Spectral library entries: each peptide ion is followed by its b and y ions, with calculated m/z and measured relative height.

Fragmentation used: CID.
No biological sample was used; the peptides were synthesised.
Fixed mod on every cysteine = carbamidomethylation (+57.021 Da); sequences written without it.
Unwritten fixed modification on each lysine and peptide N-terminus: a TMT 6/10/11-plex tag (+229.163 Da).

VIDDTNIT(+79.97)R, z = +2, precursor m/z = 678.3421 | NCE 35
329.239 180 b1
356.133 30 y2
442.323 160 b2
469.217 20 y3
557.350 999 b3
583.260 80 y4
672.377 699 b4
684.308 120 y5
773.424 30 b5
799.335 390 y6
887.467 100 b6
914.362 60 y7
1000.551 240 b7
1027.446 90 y8
1181.565 20 b8

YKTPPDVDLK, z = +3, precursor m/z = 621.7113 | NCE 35
375.749 70 b2++
376.276 120 y1
393.234 40 b1
426.273 260 b3++
458.271 30 y6++
474.800 10 b4++
489.360 500 y2
506.797 310 y7++
580.839 999 b6++
604.387 130 y3
630.374 40 b7++
687.887 729 b8++
703.455 400 y4
735.950 60 y9++
744.429 60 b9++
750.491 50 b2
818.482 100 y5
851.539 150 b3
915.535 110 y6
1012.588 180 y7
1113.635 30 y8
1160.672 20 b6
1374.767 10 b8

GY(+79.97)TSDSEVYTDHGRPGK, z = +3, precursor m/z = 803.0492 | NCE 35
287.192 20 b1
372.240 40 y5++
376.276 90 y1
433.297 40 y2
440.769 999 y6++
498.283 50 y7++
530.350 300 y3
548.807 40 y8++
630.338 90 y9++
631.269 40 b3
679.873 100 y10++
686.451 10 y4
718.301 40 b4
743.473 140 y5
744.394 90 y11++
787.910 519 y12++
832.838 40 b12++
833.328 350 b5
845.423 40 y13++
861.348 20 b13++
880.531 90 y6
888.939 30 y14++
920.360 20 b6
939.463 120 y15++
987.925 20 b15++
995.558 20 y7
1016.436 30 b16++
1049.403 60 b7
1060.978 30 y16++
1096.606 30 y8
1148.471 60 b8
1259.669 10 y9
1527.609 220 b11

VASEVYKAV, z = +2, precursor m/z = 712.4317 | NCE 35
329.239 220 b1
400.276 140 b2
469.281 10 y6++
487.308 90 b3
546.381 130 y3
616.350 340 b4
618.374 999 b7++
653.892 919 b8++
715.419 70 b5
808.513 240 y5
878.482 120 b6
937.556 100 y6
1024.588 250 y7
1095.625 460 y8

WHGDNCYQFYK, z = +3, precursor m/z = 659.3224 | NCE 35
270.173 10 y2++
343.707 40 y3++
363.182 20 b4++
376.276 450 y1
407.737 40 y4++
416.250 40 b1
420.204 150 b5++
489.268 60 y5++
500.219 370 b6++
539.339 949 y2
553.308 140 b2
569.284 120 y6++
581.750 280 b7++
610.330 80 b3
626.305 210 y7++
645.780 999 b8++
683.819 80 y8++
686.407 879 y3
712.329 90 y9++
719.314 919 b9++
725.357 70 b4
780.859 40 y10++
800.846 330 b10++
814.466 330 y4
839.400 90 b5
977.529 90 y5
999.430 40 b6
1162.494 110 b7